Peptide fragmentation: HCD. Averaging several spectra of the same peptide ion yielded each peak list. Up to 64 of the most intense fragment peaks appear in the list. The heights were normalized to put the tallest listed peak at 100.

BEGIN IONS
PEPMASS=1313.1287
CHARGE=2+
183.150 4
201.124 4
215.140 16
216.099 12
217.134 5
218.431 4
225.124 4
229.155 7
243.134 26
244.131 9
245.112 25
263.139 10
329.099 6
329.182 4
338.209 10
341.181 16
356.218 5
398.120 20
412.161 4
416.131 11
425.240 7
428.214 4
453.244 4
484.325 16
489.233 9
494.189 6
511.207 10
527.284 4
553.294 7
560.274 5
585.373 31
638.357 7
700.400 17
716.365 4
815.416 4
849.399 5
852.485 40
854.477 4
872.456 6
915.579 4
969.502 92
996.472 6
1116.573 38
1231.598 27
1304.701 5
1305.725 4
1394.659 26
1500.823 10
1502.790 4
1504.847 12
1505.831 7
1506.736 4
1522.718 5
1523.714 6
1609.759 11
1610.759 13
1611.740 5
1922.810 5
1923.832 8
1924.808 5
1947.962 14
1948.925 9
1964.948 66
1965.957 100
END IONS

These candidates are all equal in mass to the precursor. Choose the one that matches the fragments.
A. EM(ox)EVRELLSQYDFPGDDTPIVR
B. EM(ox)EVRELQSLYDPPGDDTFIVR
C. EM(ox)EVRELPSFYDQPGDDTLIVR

It is A, EM(ox)EVRELLSQYDFPGDDTPIVR. b and y ions that find a matching peak: 12 for A, 4 for B and 1 for C.

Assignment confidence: 99%
Peak labels:
484.325  y(4)
585.373  y(5)
700.400  y(6)
815.416  y(7)
872.456  y(8)
969.502  y(9)
1116.573  y(10)
1522.718  y(13)
1609.759  y(14)
1964.948  y(17)
1231.598  b(10)
1394.659  b(11)
1947.962  y(17)-NH3
201.124  internal LS
215.140  internal EL-CO
216.099  internal SQ
225.124  internal EL-H2O
243.134  internal EL
329.182  internal LSQ
338.209  internal ELL-H2O
356.218  internal ELL
494.189  internal SQYD
1523.714  y(13) M+1
1610.759  y(14) M+1
1611.740  y(14) M+2
1965.957  y(17) M+1